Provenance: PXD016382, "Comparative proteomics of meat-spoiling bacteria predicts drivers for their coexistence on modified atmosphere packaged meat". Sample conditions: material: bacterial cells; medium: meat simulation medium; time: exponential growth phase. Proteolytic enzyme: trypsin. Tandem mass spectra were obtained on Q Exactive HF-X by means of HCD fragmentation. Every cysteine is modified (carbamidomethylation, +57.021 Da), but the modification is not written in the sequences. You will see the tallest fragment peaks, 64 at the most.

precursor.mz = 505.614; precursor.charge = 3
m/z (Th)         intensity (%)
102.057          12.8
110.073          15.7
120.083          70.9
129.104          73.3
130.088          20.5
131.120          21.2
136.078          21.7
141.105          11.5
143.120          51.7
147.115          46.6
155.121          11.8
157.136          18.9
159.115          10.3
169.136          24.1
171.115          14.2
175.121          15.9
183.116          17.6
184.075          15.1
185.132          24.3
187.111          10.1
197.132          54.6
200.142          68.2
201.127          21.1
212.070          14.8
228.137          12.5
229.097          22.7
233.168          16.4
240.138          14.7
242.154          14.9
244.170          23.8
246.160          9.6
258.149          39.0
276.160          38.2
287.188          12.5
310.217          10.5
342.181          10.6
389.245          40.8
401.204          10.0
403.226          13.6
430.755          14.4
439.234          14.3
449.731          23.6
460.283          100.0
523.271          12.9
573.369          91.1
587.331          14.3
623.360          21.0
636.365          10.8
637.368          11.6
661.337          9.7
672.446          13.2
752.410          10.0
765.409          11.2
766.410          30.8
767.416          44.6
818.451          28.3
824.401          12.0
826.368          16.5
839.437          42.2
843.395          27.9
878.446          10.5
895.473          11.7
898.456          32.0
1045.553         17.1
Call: NNLKEEDVLALEK (very strong, 99%)
Elemental formula: C65H111N17O24
Matched intensity: 38%
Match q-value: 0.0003
From protein: Formate--tetrahydrofolate ligase (fhs, A0A2X0RNJ5)
Protein's organism: Brochothrix thermosphacta
Residues the ladder does not order: E5-D7
Assigned peaks:
* 147.115 = y1+
* 276.160 = y2+
* 389.245 = y3+
* 460.283 = y4+
* 573.369 = y5+
* 287.188 = y5++
* 1045.553 = y9+
* 587.331 = y10++
* 229.097 = b2+
* 342.181 = b3+
* 843.395 = b7+
* 129.104 = y1-H2O+
* 130.088 = y1-NH3+
* 258.149 = y2-H2O+
* 212.070 = b2-NH3+
* 826.368 = b7-NH3+
* 102.057 = Imm-E